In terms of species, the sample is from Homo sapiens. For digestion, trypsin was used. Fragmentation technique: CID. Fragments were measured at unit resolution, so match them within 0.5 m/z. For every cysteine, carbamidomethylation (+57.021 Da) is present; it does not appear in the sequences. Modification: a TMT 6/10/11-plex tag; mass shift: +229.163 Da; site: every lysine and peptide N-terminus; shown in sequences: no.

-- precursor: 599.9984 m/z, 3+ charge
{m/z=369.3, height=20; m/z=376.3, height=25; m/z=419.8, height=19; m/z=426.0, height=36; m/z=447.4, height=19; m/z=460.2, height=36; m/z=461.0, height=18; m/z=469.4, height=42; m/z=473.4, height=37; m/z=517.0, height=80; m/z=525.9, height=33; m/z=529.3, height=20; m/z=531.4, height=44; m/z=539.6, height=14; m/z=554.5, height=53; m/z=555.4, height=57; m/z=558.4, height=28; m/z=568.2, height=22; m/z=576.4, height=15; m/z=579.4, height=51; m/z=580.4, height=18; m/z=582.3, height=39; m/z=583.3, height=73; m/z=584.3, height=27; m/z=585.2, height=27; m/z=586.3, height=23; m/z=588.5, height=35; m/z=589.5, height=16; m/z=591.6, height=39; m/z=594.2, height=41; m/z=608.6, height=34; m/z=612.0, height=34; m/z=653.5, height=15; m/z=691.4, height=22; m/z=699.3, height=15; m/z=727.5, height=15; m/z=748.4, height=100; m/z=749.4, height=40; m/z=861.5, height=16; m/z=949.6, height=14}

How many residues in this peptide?
Residue count: 13.

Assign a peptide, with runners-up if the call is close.
#1 SEHPGLSIGDT(+27.99)AK, probability 90%

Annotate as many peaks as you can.
369.3	b5^2
376.3	y1
426.0	b6^2
447.4	y2
469.4	b7^2
525.9	b8^2
531.4	y8^2
554.5	b9^2
555.4	a3
558.4	y3-18
576.4	y3
583.3	b3
584.3	b3 iso1
594.2	p-18^3
608.6	y10^2
612.0	b10^2
691.4	y4
748.4	y5
749.4	y5 iso1
861.5	y6

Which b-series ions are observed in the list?
b3, b5, b6, b7, b8, b9 and b10.

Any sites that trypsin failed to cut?
It has none.

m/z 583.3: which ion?
Ion b3 is the peak at m/z 583.3: the first 3 residues (SEH), charge 1+.

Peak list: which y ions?
y1, y2, y3, y4, y5, y6, y8 and y10.